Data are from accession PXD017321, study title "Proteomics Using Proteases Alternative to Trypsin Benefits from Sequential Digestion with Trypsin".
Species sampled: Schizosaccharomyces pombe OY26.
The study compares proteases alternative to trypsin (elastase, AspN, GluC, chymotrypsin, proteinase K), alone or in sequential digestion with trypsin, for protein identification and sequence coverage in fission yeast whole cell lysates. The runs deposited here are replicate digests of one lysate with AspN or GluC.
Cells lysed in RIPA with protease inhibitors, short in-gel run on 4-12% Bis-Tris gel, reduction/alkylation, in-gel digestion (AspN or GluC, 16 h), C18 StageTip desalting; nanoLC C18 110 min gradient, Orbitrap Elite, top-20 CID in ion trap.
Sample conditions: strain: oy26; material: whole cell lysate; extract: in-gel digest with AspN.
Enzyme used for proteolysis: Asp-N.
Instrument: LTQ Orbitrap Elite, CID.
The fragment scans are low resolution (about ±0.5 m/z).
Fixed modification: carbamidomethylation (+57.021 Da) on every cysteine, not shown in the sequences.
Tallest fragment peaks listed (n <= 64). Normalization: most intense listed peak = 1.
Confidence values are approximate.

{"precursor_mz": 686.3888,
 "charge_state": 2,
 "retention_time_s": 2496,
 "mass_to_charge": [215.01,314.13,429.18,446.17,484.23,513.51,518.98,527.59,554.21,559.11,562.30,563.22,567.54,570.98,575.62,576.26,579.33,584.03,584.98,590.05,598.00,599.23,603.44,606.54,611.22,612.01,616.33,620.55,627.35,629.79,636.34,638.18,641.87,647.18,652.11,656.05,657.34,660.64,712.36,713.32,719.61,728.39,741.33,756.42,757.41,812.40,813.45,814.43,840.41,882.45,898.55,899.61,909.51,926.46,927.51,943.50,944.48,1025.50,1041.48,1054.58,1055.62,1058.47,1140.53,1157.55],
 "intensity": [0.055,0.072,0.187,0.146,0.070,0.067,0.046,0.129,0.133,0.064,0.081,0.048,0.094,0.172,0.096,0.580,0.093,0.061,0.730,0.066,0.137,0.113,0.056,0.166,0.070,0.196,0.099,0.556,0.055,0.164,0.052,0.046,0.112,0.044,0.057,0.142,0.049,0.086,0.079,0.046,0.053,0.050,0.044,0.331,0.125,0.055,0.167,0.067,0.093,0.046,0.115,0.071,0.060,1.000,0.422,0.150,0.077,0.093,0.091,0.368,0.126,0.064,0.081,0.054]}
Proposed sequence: TLVNRTAGLKNAN, probability 99%
PTMs: none; Molecular formula: C57H102N20O19; Calculated monoisotopic mass: 1370.7630 Da; Mass error: +0.0 ppm; Matched intensity: 56%; Backbone bonds with an ion: 8 of 12; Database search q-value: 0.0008; Residues whose order the peaks leave open: T1-L2, N4-A7
Labelled peaks:
926.46	b9
584.98	b11 2+
620.55	b12 2+
927.51	b9 13C
1054.58	b10
756.42	b7
429.18	y4-NH3
813.45	b8
446.17	y4
1055.62	b10 13C
757.41	b7 13C
898.55	a9
616.33	y6
579.33	y11 2+
1041.48	y10-NH3
1140.53	y11-NH3
314.13	b3
814.43	b8 13C
1058.47	y10
909.51	b9-NH3
215.01	b2
1157.55	y11
728.39	a7
657.34	a6